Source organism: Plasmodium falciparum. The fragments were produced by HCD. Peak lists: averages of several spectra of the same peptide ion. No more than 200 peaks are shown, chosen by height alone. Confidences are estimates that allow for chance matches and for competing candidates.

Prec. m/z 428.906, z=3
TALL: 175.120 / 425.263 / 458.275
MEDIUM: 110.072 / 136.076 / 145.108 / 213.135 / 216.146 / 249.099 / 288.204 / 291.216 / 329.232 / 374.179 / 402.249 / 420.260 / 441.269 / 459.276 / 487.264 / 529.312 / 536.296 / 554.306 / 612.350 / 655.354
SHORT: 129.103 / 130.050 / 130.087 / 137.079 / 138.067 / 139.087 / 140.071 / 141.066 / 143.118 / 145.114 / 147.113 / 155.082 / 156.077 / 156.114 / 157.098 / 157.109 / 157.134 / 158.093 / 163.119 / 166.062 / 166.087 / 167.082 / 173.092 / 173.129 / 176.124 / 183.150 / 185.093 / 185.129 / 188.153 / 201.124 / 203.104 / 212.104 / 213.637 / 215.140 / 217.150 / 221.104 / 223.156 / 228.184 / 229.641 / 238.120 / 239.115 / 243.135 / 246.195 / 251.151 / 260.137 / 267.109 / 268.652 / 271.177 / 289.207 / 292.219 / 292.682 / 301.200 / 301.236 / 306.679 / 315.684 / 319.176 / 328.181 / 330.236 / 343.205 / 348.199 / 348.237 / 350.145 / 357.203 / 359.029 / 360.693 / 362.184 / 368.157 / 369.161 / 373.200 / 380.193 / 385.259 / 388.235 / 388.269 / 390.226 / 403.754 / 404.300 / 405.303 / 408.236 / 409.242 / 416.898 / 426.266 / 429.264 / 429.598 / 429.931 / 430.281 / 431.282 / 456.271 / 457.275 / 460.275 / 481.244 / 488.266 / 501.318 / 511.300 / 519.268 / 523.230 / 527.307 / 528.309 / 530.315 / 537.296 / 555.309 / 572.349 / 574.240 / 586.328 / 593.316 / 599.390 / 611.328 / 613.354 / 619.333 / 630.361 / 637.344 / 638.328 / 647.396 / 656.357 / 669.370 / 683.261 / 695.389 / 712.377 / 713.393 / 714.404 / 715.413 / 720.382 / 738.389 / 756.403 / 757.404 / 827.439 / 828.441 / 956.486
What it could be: {"[iTRAQ4plex]-ALEATTEHIR": "99%"}
Modified residues: an iTRAQ 4-plex tag on the N-terminus
Formula: C52[13C]3H93N16[15N]O18
Matched intensity: 66%
Residues the ladder does not order: none
Explained peaks:
- b3, 458.28
- y3, 425.26
- y1, 175.12
- y4, 554.31
- b4, 529.31
- imm H, 110.07
- y5, 655.35
- y2, 288.20
- b2, 329.23
- b3 isotope, 459.28
- b1, 216.15
- y3^2+, 213.14
- b5-18, 612.35
- cleaved tag, 145.11
- int. EH-18, 249.10
- y4-18, 536.30
- y3 isotope, 426.27
- y5 isotope, 656.36
- int. EH, 267.11
- y4 isotope, 555.31
- int. HI-28, 223.16
- int. HI, 251.15
- a1, 188.15
- y3-17, 408.24
- b4 isotope, 530.32
- y6, 756.40
- y4-18^2+, 268.65
- y1-17, 158.09
- int. TEH, 368.16
- y2-17, 271.18
- int. LE-28, 215.14
- int. TT-18, 185.09
- a2, 301.24
- int. TT, 203.10
- b3 2nd isotope, 460.28
- y3^2+ isotope, 213.64
- b5-18 isotope, 613.35
- y2 isotope, 289.21
- b2 isotope, 330.24
- y5-18, 637.34
- b5, 630.36
- int. LE, 243.14
- y1 isotope, 176.12
- int. AT-18, 155.08
- y7, 827.44
- b6-18, 713.39
- a4, 501.32
- y5^2+, 328.18
- y5-17, 638.33
- y4-18 isotope, 537.30
- int. EHI-18, 362.18
- y6 isotope, 757.40
- int. EHI, 380.19
- int. AT, 173.09
- y5-18^2+, 319.18
- int. TEH-18, 350.15
- y3-17 isotope, 409.24
- y1-18, 157.11
- y8, 956.49
- b4-18, 511.30
- int. EH-28, 239.12
- int. TEHI, 481.24
- y6-18, 738.39
- b1 isotope, 217.15
- y7 isotope, 828.44
- int. TEH isotope, 369.16